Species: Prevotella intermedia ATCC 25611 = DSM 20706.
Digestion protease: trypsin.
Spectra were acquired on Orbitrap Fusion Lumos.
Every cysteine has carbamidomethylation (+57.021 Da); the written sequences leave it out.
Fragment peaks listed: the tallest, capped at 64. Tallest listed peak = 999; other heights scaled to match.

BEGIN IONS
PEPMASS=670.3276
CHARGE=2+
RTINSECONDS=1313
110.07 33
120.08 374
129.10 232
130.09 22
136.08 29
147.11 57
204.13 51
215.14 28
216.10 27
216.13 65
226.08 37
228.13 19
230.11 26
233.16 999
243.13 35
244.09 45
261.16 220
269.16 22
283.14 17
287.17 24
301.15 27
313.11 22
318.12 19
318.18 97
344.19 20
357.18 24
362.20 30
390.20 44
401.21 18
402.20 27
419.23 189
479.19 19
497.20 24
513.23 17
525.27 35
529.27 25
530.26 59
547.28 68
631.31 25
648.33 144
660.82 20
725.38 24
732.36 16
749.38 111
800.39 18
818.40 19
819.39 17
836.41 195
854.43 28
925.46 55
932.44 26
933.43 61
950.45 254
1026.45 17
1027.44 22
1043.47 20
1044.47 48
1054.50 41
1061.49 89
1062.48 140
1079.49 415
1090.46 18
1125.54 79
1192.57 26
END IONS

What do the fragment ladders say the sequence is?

Precursor m/z 670.3276 at 2+ works out to 1338.641 Da neutral mass.

y ions in order from the C-terminus, measured from water plus a proton (19.018):
y1 147.11: +128.09 = K
y2 204.13: +57.02 = G
y3 318.18: +114.05 = N
y4 419.23: +101.05 = T
y5 547.28: +128.05 = Q
y6 648.33: +101.05 = T
y7 749.38: +101.05 = T
y8 836.41: +87.03 = S
y9 950.45: +114.04 = N
y10 1079.49: +129.04 = E
Subtract the last y ion from the whole peptide (MH+): 260.16 = perhaps F + L/I (order unknown)

Start at 1.007 (a proton) and follow the b series from the N-terminus:
b2 261.16: +260.15 = perhaps F + L/I (order unknown)
b3 390.20: +129.04 = E

Combined: {260.15}ENSTTQTNGK. These steps give only the mass of each gap.

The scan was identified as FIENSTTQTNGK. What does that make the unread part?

FI accounts for the 260.15 gap (calc. 260.152).
Its calculated mass is 1338.642 Da, and the precursor gives 1338.641.

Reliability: almost certain
Fragment matches: y1 +K at 147.11 | y2 +G at 204.13 | y3 +N at 318.18 | y4 +T at 419.23 | y5 +Q at 547.28 | y6 +T at 648.33 | y7 +T at 749.38 | y8 +S at 836.41 | y9 +N at 950.45 | y10 +E at 1079.49 | b2 +FI at 261.16 | b3 +E at 390.20 | y1-H2O at 129.10 | y1-NH3 at 130.09 | y3-NH3 at 301.15 | y4-H2O at 401.21 | y4-NH3 at 402.20 | y5-H2O at 529.27 | y5-NH3 at 530.26 | y6-NH3 at 631.31 | y8-H2O at 818.40 | y8-NH3 at 819.39 | y9-H2O at 932.44 | y9-NH3 at 933.43 | y10-H2O at 1061.49 | y10-NH3 at 1062.48 | a2 at 233.16 | a3 at 362.20 | internal-IE-CO at 215.14 | internal-TN at 216.10 | internal-EN-H2O at 226.08 | internal-TQ at 230.11 | internal-IE at 243.13 | internal-EN at 244.09 | internal-IEN at 357.18 | Imm-F at 120.08
Looks chimeric with: SKAEAESLYQSK [z=2] - b2 at 216.13 | b3 at 287.17 | y4 at 525.27 | y6 at 725.38 | y7 at 854.43 | y8 at 925.46 | y9 at 1054.50 | y10 at 1125.54